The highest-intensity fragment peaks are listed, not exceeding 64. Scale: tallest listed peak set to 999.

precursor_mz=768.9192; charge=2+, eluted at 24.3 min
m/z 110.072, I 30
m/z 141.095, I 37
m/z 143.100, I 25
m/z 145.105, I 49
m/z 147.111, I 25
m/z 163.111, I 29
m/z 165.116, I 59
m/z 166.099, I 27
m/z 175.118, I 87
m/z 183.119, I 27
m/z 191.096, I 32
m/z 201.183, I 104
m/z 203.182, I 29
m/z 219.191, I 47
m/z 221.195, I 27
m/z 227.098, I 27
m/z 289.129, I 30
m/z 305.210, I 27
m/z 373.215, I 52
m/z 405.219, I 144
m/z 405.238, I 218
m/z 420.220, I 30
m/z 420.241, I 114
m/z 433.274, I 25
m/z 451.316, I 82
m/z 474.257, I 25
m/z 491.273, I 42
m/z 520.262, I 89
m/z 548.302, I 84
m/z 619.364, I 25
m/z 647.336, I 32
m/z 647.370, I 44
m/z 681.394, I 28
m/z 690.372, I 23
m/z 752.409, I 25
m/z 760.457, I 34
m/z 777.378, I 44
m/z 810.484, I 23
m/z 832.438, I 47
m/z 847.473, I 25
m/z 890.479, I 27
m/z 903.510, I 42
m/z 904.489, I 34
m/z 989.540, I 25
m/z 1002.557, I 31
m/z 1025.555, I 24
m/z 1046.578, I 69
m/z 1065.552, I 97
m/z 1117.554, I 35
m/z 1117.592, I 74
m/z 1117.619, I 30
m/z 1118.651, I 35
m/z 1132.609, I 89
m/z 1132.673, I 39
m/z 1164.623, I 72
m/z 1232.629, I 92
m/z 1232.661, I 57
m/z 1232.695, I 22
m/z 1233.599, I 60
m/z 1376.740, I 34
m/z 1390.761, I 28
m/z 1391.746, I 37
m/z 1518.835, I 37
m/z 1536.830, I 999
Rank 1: [iTRAQ8plex]-DAGVISGLN[Deamidated]VMR (firm, 99%)
Formula: C58[13C]7H113N18[15N]O21S
Monoisotopic mass: 1535.8284 Da
Precursor error: -3.0 ppm
Matched intensity: 48%
Bond coverage: 10 of 11
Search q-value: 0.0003
Observed mass: 1535.824 Da
Identified fragments:
  175.12 y1
  289.13 y2-NH3
  305.21 intact tag
  420.24 b1
  491.27 b2
  520.26 y4
  548.30 b3
  647.37 b4
  690.37 y6
  760.46 b5
  777.38 y7
  847.47 b6
  890.48 y8
  904.49 b7
  989.54 y9
  1046.58 y10
  1117.59 y11
  1132.61 b9
  1536.83 parent

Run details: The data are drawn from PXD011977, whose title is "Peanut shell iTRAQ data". Sampled organism(s): Arachis hypogaea. Sample conditions: run type: fraction series; material: shell; extract: high-pH reversed-phase peptide fraction; itraq channels: mixed treatment conditions. enzyme=trypsin. The spectra were recorded on TripleTOF 5600.